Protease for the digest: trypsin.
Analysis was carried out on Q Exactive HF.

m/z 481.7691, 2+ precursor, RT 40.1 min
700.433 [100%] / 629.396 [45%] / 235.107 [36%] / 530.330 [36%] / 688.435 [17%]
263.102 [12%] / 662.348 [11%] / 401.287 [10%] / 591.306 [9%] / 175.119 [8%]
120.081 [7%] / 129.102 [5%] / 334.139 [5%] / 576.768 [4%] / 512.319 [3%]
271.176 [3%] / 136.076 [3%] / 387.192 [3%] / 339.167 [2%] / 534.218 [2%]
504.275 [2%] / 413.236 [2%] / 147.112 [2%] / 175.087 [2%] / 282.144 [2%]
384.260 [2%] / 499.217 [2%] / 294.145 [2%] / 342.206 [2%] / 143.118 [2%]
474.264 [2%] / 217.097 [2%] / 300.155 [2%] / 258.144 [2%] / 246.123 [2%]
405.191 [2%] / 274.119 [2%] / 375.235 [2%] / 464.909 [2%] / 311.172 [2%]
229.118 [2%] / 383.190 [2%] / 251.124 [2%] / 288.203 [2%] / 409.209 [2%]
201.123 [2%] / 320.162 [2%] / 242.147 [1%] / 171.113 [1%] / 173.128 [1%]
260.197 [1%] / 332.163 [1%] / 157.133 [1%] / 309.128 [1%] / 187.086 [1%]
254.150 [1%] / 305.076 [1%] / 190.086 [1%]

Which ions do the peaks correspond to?
120.081 is imm. F; 143.118 is int. AV-CO; 171.113 is int. AV; 175.119 is y1; 201.123 is int. VE-CO; 229.118 is int. VE; 235.107 is a2; 263.102 is b2; 271.176 is y2-NH3; 282.144 is int. AVE-H2O; 288.203 is y2; 300.155 is int. AVE; 334.139 is b3; 342.206 is y6-NH3 2+; 384.260 is y3-NH3; 401.287 is y3; 413.236 is int. AVEL; 512.319 is y4-H2O; 530.330 is y4; 629.396 is y5; 700.433 is y6

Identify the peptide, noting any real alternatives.
DFAVELLR
Conf.: secure

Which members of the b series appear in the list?
b2 and b3.

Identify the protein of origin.
TNase-like domain-containing protein (PPAR00522_LOCUS2987, A0A7S0YB08, Polytomella parva), residues 359 to 366.

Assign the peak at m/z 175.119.
The ion at m/z 175.119 is y1, corresponding to the last residue (R), charge 1+.